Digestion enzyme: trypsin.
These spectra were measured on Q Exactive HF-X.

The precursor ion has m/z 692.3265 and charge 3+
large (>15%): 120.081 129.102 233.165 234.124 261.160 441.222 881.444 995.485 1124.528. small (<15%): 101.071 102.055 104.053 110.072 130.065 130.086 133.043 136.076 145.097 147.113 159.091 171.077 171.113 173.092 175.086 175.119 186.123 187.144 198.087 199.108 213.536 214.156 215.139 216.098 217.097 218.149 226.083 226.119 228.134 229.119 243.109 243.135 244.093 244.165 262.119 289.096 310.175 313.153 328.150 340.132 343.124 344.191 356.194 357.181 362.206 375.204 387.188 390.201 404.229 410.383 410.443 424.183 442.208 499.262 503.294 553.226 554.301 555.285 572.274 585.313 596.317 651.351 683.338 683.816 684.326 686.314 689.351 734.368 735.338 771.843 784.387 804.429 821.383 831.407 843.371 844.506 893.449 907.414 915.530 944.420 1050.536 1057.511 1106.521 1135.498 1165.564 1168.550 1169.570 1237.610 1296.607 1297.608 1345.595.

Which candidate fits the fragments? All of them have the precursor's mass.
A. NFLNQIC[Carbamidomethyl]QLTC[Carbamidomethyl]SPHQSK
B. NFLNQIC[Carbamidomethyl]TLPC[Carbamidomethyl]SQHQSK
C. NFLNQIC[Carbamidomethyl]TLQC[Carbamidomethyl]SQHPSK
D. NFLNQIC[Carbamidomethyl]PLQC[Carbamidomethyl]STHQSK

(A)
Matched b and y fragment ions: 11 for A, 6 for B, 7 for C and 7 for D.

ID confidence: strong
Interpreted peaks: 120.081 F immonium; 234.124 a2; 129.102 y1-H2O; 147.113 y1; 683.338 y6; 944.420 y8; 596.317 y5; 262.119 b2; 843.371 y7; 173.092 y3-NH3++; 101.071 Q immonium; 130.086 y1-NH3; 1057.511 y9; 375.204 b3; 362.206 y3; 110.072 H immonium; 1168.550 y10-NH3; 133.043 C(cam) immonium; 356.194 internal LNQ; 1345.595 y11; 344.191 y3-H2O; 499.262 y4